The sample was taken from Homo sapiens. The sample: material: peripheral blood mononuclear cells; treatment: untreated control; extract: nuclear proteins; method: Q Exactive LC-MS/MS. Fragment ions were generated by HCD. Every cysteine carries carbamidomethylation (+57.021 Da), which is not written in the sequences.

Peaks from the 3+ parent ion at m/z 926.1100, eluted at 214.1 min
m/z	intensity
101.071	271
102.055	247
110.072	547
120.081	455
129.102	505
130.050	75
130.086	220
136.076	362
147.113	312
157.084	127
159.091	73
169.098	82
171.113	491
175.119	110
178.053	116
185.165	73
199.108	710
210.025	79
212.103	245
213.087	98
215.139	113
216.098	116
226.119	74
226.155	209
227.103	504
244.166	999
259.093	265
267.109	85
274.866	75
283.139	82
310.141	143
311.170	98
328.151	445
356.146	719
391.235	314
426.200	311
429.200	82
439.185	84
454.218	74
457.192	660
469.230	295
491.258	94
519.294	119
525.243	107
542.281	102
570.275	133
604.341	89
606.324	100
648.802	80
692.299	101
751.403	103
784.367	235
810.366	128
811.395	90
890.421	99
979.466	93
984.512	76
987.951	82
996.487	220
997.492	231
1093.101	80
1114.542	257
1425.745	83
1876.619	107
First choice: TPEEIVDPNVDEHSVMTYLSQFPK picked at isotope +1 (0.90)
Modifications: none | Chemical formula: C123H187N29O42S | Calculated monoisotopic mass: 2774.3109 Da | Matched intensity: 80% | Bonds covered: 11 of 23
Fragment ions: 244.17 is y2, 356.15 is int(PEE), 199.11 is b2, 457.19 is b4, 110.07 is immonium H, 129.10 is y1-H2O, 227.10 is int(PE), 171.11 is a2, 120.08 is immonium F, 328.15 is b3, 136.08 is immonium Y, 391.24 is y3, 147.11 is y1, 426.20 is int(VDPN), 469.23 is int(PEEI), 101.07 is immonium Q, 259.09 is int(EE), 1114.54 is y9, 102.06 is immonium E, 212.10 is int(PN), 784.37 is b7, 130.09 is y1-NH3, 996.49 is y17^2, 226.16 is y2-H2O, 310.14 is b3-H2O, 570.28 is b5, 519.29 is y4, 216.10 is int(SQ), 542.28 is a5, 692.30 is int(PNVDEH), 606.32 is y5, 213.09 is int(DP), 311.17 is int(PNV), 267.11 is int(EH), 439.19 is b4-H2O, 429.20 is a4